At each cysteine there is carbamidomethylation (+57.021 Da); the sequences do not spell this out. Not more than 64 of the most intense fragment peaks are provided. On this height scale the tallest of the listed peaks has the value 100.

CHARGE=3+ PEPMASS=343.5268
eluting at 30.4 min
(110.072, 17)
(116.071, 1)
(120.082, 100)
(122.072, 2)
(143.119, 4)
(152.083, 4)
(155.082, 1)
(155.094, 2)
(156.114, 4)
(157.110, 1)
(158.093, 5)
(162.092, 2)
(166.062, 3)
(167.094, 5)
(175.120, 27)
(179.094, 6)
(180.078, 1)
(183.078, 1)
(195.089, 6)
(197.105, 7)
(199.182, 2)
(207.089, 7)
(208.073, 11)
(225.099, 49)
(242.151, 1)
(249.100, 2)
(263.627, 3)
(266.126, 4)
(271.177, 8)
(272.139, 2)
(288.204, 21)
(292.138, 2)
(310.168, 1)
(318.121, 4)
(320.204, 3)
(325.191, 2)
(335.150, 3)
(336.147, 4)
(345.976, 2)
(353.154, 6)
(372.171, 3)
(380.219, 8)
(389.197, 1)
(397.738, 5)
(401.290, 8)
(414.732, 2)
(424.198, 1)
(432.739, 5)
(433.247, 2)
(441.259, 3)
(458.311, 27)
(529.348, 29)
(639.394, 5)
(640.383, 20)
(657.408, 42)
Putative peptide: FSHQAGLIR [secure, 99%]
Modified residues: none | Elemental formula: C46H73N15O12 | Intensity explained: 79% | Bonds covered: 8 of 8 | Protein match: Zinc finger protein 133 (ZNF133, P52736) | Protein positions: 531-539 | Organism: Homo sapiens | Neutral mass: 1027.559 Da | Order taken from the database: none
Peak annotations: 110.072 (imm H), 120.082 (imm F), 157.110 (y1-H2O+), 158.093 (y1-NH3+), 175.120 (y1+), 197.105 (internal SH-CO), 207.089 (internal SH-H2O), 225.099 (internal SH), 242.151 (internal AGL), 266.126 (internal HQ), 271.177 (y2-NH3+), 288.204 (y2+), 372.171 (b3+), 397.738 (y7++), 401.290 (y3+), 424.198 (internal SHQA), 432.739 (y8-NH3++), 441.259 (y8++), 458.311 (y4+), 529.348 (y5+), 640.383 (y6-NH3+), 657.408 (y6+)

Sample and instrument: The specimen is from Homo sapiens. The fragments were produced by HCD.